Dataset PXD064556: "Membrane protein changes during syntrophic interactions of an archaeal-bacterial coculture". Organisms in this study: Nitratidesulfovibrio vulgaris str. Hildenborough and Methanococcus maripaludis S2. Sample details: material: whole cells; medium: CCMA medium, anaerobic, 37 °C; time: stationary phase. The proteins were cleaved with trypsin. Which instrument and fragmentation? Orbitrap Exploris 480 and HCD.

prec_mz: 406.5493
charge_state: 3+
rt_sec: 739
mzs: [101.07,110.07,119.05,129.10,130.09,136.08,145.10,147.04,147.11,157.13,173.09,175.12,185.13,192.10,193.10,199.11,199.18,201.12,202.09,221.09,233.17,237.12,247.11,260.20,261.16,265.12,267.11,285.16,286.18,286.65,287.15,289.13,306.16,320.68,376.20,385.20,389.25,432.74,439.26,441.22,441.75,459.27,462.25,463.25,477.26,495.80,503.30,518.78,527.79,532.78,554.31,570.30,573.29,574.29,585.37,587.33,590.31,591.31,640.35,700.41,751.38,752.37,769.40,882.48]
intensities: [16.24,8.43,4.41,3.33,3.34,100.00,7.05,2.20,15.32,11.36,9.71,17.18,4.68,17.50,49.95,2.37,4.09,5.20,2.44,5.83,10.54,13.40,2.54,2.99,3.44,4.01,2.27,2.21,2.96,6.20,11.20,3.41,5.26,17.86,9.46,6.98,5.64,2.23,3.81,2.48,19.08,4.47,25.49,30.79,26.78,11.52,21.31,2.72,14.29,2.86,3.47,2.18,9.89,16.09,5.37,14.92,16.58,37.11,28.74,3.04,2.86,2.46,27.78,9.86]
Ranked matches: {"YTALEHNTIR": "very strong"}
PTMs: none
Calculated mass: 1216.6200 Da
Precursor error: +4.9 ppm
Explained intensity: 51%
Bond coverage: 8 of 9
Taxon: Methanococcus maripaludis
Order not fixed by the main ion series: T8-I9
Fragment assignments:
* 175.12 = y1
* 389.25 = y3
* 503.30 = y4
* 640.35 = y5
* 320.68 = y5^2
* 769.40 = y6
* 385.20 = y6^2
* 882.48 = y7
* 441.75 = y7^2
* 477.26 = y8^2
* 527.79 = y9^2
* 265.12 = b2
* 751.38 = y6-H2O
* 752.37 = y6-NH3
* 376.20 = y6-H2O^2
* 432.74 = y7-H2O^2
* 518.78 = y9-H2O^2
* 247.11 = b2-H2O
* 237.12 = a2
* 145.10 = int(TA-CO)
* 157.13 = int(AL-CO)
* 173.09 = int(TA)
* 185.13 = int(AL)
* 267.11 = int(EH)
* 286.18 = int(TAL)
* 110.07 = imm. H
* 136.08 = imm. Y